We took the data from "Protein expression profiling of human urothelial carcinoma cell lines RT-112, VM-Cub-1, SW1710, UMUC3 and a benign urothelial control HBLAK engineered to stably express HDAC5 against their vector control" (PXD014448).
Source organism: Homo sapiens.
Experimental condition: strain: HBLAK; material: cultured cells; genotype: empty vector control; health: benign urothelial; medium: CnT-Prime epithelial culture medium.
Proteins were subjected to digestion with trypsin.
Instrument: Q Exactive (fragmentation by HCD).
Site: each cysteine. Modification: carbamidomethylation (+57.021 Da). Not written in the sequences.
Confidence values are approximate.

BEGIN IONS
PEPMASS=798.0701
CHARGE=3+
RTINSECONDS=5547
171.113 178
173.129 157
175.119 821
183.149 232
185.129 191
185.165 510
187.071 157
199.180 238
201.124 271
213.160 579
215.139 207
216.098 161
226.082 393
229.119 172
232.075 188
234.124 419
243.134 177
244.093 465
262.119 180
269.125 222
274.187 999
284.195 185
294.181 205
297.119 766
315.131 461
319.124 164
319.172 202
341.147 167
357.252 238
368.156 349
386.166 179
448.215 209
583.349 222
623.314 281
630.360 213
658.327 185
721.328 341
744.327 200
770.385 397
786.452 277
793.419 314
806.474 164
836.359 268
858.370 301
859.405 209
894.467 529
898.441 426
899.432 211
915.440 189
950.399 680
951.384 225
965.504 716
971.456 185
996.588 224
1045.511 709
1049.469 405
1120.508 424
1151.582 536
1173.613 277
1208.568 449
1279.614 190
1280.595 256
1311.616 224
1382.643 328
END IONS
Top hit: LPLTLAGASYEGVAVNDCIESGR [0.90]
Mods: only the fixed ones; Calculated mass: 2391.1740 Da; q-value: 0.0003; From protein: Protoporphyrinogen oxidase (PPOX, P50336); Protein's organism: Homo sapiens; Observed mass: 2391.188 Da
Explained peaks:
* 175.119 = y1
* 183.149 = a2
* 216.098 = y4-NH3++
* 319.172 = y3
* 448.215 = y4
* 721.328 = y6
* 806.474 = b9-H2O
* 836.359 = y7
* 950.399 = y8
* 1049.469 = y9
* 1120.508 = y10
* 1173.613 = b12